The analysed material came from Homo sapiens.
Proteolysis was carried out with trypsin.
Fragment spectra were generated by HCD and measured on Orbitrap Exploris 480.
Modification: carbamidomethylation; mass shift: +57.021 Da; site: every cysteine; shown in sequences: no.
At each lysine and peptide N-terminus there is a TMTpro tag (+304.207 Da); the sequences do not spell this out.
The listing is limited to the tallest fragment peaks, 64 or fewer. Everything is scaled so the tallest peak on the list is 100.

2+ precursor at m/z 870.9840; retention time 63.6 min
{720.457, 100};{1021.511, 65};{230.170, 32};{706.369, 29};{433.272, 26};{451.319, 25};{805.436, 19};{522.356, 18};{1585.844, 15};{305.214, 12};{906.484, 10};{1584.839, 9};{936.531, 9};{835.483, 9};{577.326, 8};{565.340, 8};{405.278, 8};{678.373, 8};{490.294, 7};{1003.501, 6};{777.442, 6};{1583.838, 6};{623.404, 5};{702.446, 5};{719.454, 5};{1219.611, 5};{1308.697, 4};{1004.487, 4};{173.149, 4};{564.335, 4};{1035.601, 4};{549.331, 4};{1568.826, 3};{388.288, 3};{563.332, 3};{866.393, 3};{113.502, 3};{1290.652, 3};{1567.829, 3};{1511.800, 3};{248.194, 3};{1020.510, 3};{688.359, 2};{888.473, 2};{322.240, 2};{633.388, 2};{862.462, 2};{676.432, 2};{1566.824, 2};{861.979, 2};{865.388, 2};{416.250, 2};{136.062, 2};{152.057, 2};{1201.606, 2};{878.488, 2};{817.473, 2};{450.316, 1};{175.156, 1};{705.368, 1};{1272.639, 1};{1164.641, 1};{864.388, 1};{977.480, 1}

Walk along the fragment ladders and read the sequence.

The neutral mass of the precursor (m/z 870.9840, 2+) is 1739.953 Da.

y ladder, starting at 19.018 for water plus a proton, read from the C-terminus:
y1 451.319: +432.301 = K(+304.21)
y2 522.356: +71.037 = A
y3 623.404: +101.048 = T
y4 720.457: +97.053 = P
y5 835.483: +115.026 = D
y6 936.531: +101.048 = T
y7 1035.601: +99.070 = V
y8 1164.641: +129.040 = E
y10 1308.697: +144.056 = perhaps G + S (order unknown)
How far from the last y ion to MH+? 432.26 = Q with the terminal +304.21

b series, N-terminal end first, starting from the mass of a proton (1.007):
b1 433.272: +432.265 = Q with the terminal +304.21
b2 490.294: +57.022 = G
b3 577.326: +87.032 = S
b4 706.369: +129.043 = E
b5 805.436: +99.067 = V
b6 906.484: +101.048 = T
b7 1021.511: +115.027 = D
b9 1219.611: +198.100 = perhaps P + T (order unknown)
b10 1290.652: +71.041 = A
Whole peptide (MH+, less water) minus the last b ion: 432.30 = K(+304.21)

QGSEVTDPTAK matches; calculated mass 1739.955 Da.

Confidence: 99%
Ions assigned: 720.46 y4+; 1021.51 b7+; 706.37 b4+; 433.27 b1+; 451.32 y1+; 805.44 b5+; 522.36 y2+; 305.21 intact tag; 906.48 b6+; 936.53 y6+; 835.48 y5+; 577.33 b3+; 405.28 a1+; 678.37 a4+; 490.29 b2+; 1003.50 b7-H2O+; 777.44 a5+; 623.40 y3+; 702.45 y4-H2O+; 1219.61 b9+; 1308.70 y10+; 1004.49 b7-NH3+; 1035.60 y7+; 549.33 a3+; 1290.65 b10+; 688.36 b4-H2O+; 888.47 b6-H2O+; 862.46 precursor-NH3++; 861.98 precursor-H2O++; 1201.61 b9-H2O+; 878.49 a6+; 817.47 y5-H2O+; 1272.64 b10-H2O+; 1164.64 y8+